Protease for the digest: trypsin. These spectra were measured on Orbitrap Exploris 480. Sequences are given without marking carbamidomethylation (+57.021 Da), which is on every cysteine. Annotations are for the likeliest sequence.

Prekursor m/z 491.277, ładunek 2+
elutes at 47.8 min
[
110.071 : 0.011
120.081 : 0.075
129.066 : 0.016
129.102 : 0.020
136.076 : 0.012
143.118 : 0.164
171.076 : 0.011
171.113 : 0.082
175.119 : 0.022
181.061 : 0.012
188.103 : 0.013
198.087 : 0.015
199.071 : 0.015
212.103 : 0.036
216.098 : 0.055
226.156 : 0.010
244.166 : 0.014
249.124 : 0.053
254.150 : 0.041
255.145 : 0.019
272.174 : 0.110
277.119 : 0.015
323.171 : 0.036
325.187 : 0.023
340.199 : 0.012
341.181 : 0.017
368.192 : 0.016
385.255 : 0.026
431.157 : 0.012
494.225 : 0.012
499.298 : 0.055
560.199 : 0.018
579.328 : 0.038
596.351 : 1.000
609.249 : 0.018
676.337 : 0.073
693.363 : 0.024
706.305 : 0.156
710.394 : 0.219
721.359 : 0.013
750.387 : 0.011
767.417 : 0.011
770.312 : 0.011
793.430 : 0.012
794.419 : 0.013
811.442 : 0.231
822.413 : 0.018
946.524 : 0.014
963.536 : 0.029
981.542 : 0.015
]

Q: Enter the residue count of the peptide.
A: 9 residues in total.

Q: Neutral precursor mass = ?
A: The expression (m/z − 1.00728) × 2 evaluates to 980.539 Da.

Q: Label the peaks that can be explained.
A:
y5	596.351
y7	811.442
a2	143.118
y2	272.174
b2	171.113
y4	499.298
int(TN)	216.098
b3-18	254.150
y5-17	579.328
int(NP)	212.103
y3	385.255
int(PNI)	325.187
y1	175.119
y2-17	255.145
b4-18	368.192
int(TN-18)	198.087
prec	981.542
a3	244.166
int(TN-28)	188.103
y7-17	794.419
y7-18	793.430

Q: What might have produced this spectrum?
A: GLTNPNIPR (99%)

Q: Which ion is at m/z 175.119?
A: Ion: y1. m/z: 175.119. Corresponds to the last residue (R), charge 1+.

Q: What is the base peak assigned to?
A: Peak m/z 596.351 -> y5: the last 5 residues (PNIPR), charge 1+.